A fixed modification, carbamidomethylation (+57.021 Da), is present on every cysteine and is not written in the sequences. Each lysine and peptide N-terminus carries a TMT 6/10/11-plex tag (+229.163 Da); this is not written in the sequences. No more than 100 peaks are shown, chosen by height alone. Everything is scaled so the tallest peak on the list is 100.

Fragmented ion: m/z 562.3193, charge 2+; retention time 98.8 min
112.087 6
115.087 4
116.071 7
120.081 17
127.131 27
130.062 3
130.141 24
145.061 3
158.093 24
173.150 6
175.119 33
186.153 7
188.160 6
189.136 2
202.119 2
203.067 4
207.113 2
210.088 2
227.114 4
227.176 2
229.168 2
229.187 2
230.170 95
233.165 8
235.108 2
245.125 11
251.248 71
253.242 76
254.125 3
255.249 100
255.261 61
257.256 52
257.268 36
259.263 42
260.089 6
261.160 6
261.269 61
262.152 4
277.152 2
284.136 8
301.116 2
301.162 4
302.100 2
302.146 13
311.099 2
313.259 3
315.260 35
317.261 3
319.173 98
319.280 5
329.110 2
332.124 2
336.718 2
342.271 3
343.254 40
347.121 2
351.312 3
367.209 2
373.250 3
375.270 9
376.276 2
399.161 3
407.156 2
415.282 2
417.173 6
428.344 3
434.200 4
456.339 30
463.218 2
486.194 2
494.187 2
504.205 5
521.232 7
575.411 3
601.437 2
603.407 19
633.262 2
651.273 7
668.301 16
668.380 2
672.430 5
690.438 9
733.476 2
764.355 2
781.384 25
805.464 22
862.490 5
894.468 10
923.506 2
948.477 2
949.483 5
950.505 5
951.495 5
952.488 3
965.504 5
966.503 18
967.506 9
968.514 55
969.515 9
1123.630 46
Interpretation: IIFSDGSR (very strong, 99%)
Modified residues: only the fixed ones | Calculated mass: 1122.6236 Da | Explained intensity: 46% | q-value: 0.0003 | From protein: Phosphoglucomutase 1 (A0A3Q2CA10) | Species: Cyprinodon variegatus | Order not fixed by the main ion series: none
Fragment annotation:
m/z 112.087: immonium R-NH3
m/z 120.081: immonium F
m/z 127.131: tag reporter
m/z 130.141: tag reporter
m/z 158.093: y(1)-NH3
m/z 175.119: y(1)
m/z 230.170: tag ion
m/z 245.125: y(2)-NH3
m/z 260.089: int(SDG)
m/z 262.152: y(2)
m/z 301.162: y(3)-H2O
m/z 302.146: y(3)-NH3
m/z 315.260: a(1)
m/z 319.173: y(3)
m/z 343.254: b(1)
m/z 347.121: int(SDGS)
m/z 407.156: int(FSDG)
m/z 417.173: y(4)-NH3
m/z 428.344: a(2)
m/z 434.200: y(4)
m/z 456.339: b(2)
m/z 463.218: int(IFSD)
m/z 504.205: y(5)-NH3
m/z 521.232: y(5)
m/z 575.411: a(3)
m/z 603.407: b(3)
m/z 651.273: y(6)-NH3
m/z 668.301: y(6)
m/z 672.430: b(4)-H2O
m/z 690.438: b(4)
m/z 764.355: y(7)-NH3
m/z 781.384: y(7)
m/z 805.464: b(5)
m/z 862.490: b(6)
m/z 1123.630: prec

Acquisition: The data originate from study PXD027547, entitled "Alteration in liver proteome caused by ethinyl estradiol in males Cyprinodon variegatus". This one is from Cyprinodon variegatus. Sample conditions: run type: fraction series; material: liver; sex: male; TMT mix: 5 ethinyl estradiol 100 ng/L pools and 5 solvent control (DMSO) pools; time: 7 days exposure. Digestion was done with trypsin. Instrument: LTQ Orbitrap Elite.